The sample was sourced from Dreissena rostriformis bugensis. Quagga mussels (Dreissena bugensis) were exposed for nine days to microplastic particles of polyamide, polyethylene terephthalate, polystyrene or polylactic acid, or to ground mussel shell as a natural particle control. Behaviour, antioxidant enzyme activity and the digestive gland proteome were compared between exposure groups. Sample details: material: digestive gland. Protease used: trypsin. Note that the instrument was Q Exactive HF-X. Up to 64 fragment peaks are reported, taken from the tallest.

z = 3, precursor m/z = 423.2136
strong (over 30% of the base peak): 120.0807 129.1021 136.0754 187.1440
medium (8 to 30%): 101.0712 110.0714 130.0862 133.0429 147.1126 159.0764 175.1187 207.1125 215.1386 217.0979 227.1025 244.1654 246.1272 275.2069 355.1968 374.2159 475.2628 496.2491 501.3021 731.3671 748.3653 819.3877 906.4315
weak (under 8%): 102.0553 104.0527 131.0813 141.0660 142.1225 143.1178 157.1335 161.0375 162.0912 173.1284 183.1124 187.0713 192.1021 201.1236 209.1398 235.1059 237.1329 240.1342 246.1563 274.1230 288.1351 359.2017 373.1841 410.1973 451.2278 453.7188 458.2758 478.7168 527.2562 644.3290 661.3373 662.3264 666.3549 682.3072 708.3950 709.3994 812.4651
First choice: TIFSASC(cam)PEKK
How sure: fairly confident
Monoisotopic mass: 1266.6278 Da | Mass error: -7.0 ppm | Share of listed intensity explained: 55% | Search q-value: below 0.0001 | Residues the ladder does not order: T1-I2, S4-A5, P8-E9
Explained peaks: {"147.11": "y1", "275.21": "y2", "501.30": "y4", "661.34": "y5", "748.37": "y6", "906.43": "y8", "453.72": "y8++", "527.26": "y9++", "215.14": "b2", "129.10": "y1-H2O", "130.09": "y1-NH3", "187.14": "a2", "131.08": "internal SA-CO", "141.07": "internal SA-H2O", "159.08": "internal SA", "207.11": "internal FS-CO", "217.10": "internal FS-H2O", "227.10": "internal PE", "235.11": "internal FS", "355.20": "internal PEK", "102.06": "Imm-E", "120.08": "Imm-F", "133.04": "Imm-C(cam)"}